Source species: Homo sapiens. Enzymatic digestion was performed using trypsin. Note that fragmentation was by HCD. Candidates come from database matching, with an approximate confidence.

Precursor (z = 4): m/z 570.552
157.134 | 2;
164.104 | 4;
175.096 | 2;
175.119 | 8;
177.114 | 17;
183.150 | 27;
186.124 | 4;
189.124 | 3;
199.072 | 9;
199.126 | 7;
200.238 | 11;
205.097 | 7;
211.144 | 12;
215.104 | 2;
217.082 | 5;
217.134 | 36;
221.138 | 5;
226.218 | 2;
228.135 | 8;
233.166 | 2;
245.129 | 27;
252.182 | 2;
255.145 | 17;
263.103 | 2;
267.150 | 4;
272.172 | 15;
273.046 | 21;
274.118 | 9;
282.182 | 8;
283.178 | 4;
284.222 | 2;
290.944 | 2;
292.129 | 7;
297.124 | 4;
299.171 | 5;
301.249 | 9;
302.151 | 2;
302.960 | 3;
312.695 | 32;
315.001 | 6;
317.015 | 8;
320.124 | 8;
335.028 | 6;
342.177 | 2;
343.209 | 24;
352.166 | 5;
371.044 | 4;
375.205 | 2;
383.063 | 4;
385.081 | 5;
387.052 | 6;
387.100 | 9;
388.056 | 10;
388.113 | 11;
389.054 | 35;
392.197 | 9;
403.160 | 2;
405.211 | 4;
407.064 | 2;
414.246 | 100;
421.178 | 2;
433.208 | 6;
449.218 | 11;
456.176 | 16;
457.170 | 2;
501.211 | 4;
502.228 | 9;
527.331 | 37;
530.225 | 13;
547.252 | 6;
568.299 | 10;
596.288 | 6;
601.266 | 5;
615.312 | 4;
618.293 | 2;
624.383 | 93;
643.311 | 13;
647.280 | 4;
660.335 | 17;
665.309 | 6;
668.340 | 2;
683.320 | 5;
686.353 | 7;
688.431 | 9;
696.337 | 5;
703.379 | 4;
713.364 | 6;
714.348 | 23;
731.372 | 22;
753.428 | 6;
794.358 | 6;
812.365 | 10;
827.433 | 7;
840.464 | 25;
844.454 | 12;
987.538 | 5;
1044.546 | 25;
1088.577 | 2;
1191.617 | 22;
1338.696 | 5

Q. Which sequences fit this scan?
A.
- N(+0.98)GFLNLALPFFGFSEPLAAPR	very strong, 99%

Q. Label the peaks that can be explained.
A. 175.12 (y1), 272.17 (y2), 343.21 (y3), 414.25 (y4), 527.33 (y5), 624.38 (y6), 312.70 (y6^2+), 753.43 (y7), 840.46 (y8), 1044.55 (y10), 1191.62 (y11), 1338.70 (y12), 320.12 (b3), 433.21 (b4), 547.25 (b5), 660.34 (b6), 731.37 (b7), 844.45 (b8), 1088.58 (b10), 255.15 (y2-17), 530.23 (b5-17), 643.31 (b6-17), 713.36 (b7-18), 714.35 (b7-17), 827.43 (b8-17), 292.13 (a3), 405.21 (a4), 703.38 (a7), 183.15 (internal LP-28), 199.07 (internal SE-18), 205.10 (internal GF), 211.14 (internal LP), 217.08 (internal SE), 217.13 (internal PF-28), 228.14 (internal LN), 245.13 (internal PF), 282.18 (internal ALP), 299.17 (internal NLA), 352.17 (internal FFG), 375.21 (internal FLN), 392.20 (internal PFF), 449.22 (internal PFFG), 596.29 (internal PFFGF), 683.32 (internal PFFGFS)

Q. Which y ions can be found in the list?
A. y1, y2, y3, y4, y5, y6, y7, y8, y10, y11 and y12.

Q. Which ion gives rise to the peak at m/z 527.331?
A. m/z 527.331 is identified as y5, representing the last 5 residues (LAAPR), charge 1+.

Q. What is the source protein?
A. Ubiquitin-like modifier-activating enzyme 1 (UBA1, P22314), residues 924 to 944.